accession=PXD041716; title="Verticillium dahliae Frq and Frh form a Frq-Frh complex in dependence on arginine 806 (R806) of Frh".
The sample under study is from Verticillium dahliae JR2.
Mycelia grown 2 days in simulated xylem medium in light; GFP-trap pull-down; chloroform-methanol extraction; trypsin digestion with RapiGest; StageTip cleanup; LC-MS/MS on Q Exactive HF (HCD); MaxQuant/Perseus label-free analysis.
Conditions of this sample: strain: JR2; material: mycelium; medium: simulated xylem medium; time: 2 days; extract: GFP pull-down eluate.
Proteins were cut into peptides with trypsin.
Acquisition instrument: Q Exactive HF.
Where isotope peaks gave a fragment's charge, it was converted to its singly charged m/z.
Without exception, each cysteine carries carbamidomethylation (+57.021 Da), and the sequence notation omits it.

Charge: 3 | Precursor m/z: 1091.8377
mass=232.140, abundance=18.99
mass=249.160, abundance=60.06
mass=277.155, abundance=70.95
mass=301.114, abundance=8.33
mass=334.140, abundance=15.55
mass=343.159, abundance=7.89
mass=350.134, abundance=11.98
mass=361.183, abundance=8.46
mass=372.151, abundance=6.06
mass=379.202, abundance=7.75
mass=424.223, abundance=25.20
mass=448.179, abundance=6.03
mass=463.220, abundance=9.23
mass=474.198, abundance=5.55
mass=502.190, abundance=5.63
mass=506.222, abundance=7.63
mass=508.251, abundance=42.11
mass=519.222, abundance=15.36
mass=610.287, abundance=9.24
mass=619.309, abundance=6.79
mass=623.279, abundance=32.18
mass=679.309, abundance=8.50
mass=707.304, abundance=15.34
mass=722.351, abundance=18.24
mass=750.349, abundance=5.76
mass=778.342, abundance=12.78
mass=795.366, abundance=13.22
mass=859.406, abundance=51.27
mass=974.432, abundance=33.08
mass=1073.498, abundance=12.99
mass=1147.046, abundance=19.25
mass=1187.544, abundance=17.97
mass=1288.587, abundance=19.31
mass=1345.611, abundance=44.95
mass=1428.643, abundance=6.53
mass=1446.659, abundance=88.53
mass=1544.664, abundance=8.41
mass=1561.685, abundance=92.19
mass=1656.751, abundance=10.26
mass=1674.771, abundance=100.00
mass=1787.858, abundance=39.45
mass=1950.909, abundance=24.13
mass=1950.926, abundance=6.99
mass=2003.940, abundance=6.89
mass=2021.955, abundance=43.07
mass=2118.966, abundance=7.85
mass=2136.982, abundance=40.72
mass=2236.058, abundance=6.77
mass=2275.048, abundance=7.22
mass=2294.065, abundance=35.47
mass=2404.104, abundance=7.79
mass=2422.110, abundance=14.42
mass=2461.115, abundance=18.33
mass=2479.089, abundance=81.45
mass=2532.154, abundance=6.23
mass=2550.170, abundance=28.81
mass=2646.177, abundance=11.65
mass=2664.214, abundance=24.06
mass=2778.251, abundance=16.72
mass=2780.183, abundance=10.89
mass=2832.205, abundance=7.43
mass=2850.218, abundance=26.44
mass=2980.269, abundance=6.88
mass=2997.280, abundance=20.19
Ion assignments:
232.140: y2
249.160: a2
277.155: b2
301.114: internal ADN
334.140: internal FAD
343.159: internal GEGV
350.134: internal DAY
361.183: y3
372.151: internal ADNA
424.223: b3
448.179: internal FADN
463.220: internal DAYI
508.251: y4
610.287: b5
623.279: y5
707.304: b6-NH3
722.351: y6
778.342: b7-NH3
795.366: b7
859.406: y7
974.432: y8
1073.498: y9
1147.046: y21++
1187.544: y10
1288.587: y11
1345.611: y12
1428.643: y13-H2O
1446.659: y13
1544.664: y14-NH3
1561.685: y14
1656.751: y15-H2O
1674.771: y15
1787.858: y16
1950.926: y17
2003.940: y18-H2O
2021.955: y18
2118.966: y19-H2O
2136.982: y19
2236.058: y20
2275.048: y21-H2O
2404.104: y22-H2O
2422.110: y22
2461.115: y23-H2O
2532.154: y24-H2O
2550.170: y24
2664.214: y25
Best match: YLFADNAGEGVDAYIIDTGTNVDHVDFEGR
Assignment confidence: high
Other candidates: none
PTMs: none; Molecular formula: C144H209N37O51; Monoisotopic mass: 3272.4898 Da; Bond coverage: 26 of 29; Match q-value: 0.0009; Organism: Verticillium dahliae; Precursor neutral mass: 3272.491 Da; Stretches of unproven order: Y1-L2, A4-D5, G29-R30